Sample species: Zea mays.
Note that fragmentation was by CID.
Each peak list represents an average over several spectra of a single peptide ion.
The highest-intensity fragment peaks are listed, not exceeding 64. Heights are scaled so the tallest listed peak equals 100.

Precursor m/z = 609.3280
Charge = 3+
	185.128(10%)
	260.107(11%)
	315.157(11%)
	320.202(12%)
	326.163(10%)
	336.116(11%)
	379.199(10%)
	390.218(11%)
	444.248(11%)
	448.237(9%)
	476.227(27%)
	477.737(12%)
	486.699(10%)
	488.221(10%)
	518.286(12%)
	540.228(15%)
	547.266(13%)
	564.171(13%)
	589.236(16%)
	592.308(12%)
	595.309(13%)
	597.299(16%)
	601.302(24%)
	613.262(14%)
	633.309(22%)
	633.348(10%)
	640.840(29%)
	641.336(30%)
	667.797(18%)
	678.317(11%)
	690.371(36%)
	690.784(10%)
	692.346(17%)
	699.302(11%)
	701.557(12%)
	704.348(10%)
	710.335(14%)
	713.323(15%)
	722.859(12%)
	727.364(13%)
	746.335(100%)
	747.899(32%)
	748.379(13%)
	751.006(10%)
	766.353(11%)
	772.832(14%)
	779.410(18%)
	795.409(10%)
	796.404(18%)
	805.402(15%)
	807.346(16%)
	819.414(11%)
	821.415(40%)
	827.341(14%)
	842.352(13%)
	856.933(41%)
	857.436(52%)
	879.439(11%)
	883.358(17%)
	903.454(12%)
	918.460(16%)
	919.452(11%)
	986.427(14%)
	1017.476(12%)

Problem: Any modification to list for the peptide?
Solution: Nope.

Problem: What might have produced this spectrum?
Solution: LAFDVPHKVETLEEAK
Confidence: 99%

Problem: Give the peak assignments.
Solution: y4 (476.227) | y6 (690.371) | y7 (819.414) | y8 (918.460) | y10^2 (592.308) | y11^2 (640.840) | y13^2 (747.899) | y14^2 (821.415) | y15^2 (856.933) | b2 (185.128) | b14-17^2 (796.404) | y11^2 isotope (641.336) | y15^2 isotope (857.436) | y8 isotope (919.452)

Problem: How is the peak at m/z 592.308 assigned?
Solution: The peak at m/z 592.308 is assigned to y10^2, which represents the last 10 residues (HKVETLEEAK), charge 2+.

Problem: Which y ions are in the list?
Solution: y4, y6, y7, y8, y10, y11, y13, y14 and y15.

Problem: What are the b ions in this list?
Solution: b2.